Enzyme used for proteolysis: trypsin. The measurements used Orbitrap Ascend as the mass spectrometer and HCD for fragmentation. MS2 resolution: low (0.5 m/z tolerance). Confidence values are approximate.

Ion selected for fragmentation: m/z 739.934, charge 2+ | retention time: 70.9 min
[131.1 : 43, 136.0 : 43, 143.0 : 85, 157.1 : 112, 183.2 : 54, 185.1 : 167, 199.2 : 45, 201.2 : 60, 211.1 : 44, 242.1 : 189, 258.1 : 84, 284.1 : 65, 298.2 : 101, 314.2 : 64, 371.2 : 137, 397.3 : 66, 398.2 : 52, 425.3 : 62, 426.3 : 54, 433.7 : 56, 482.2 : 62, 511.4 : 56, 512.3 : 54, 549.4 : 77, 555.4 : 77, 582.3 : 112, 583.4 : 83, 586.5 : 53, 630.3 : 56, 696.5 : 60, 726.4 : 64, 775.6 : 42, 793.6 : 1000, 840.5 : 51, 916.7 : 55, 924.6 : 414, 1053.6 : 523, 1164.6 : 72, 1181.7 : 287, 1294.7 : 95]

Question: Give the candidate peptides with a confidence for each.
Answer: ALLQEMPLTALLR[+10.0083], 99%

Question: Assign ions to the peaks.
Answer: 157.1 (a2), 185.1 (y1 or b2), 298.2 (y2 or b3), 397.3 (y7++), 426.3 (b4), 555.4 (b5), 582.3 (y10-H2O++), 583.4 (y5), 696.5 (y6), 775.6 (y7-H2O), 793.6 (y7), 924.6 (y8), 1053.6 (y9), 1181.7 (y10 or b11), 1294.7 (y11 or b12)

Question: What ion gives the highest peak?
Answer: m/z 793.6 is identified as y7, representing the last 7 residues (PLTALLR), charge 1+.

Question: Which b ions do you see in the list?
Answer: b4 and b5.

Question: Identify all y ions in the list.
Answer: y5, y6, y7, y8 and y9.

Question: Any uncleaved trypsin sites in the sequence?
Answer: Missed cleavages: none.